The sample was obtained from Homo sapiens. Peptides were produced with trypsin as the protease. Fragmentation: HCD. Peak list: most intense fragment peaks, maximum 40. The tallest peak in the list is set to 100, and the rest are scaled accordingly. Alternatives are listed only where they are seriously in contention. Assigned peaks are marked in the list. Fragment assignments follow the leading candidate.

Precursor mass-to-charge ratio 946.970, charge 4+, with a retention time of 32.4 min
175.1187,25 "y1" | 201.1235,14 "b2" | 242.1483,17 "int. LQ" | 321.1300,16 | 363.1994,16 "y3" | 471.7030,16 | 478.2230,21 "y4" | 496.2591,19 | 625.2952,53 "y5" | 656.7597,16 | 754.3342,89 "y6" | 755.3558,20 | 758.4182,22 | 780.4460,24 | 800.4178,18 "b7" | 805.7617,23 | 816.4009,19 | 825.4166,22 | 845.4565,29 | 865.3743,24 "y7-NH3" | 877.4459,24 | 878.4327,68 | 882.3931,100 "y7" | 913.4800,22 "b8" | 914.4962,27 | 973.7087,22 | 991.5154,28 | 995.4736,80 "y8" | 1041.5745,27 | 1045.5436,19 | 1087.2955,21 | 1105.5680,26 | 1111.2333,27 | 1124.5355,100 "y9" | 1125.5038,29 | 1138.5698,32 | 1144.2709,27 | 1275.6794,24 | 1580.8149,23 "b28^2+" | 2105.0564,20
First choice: LSELEDLLPSRPEVPN(+0.98)IIGETEEVELQEFDSTR
Reliability: medium, 80%
Alternatives: LSELEDLLPSRPEVPNIIGETEEVELQEFDSTR with an M+1 precursor [very low, 10%]
A deamidated peptide is hard to tell from a heavier isotope of the unmodified one.
Protein match: DnaJ homolog subfamily A member 2 (DNAJA2, O60884)
Organism: Homo sapiens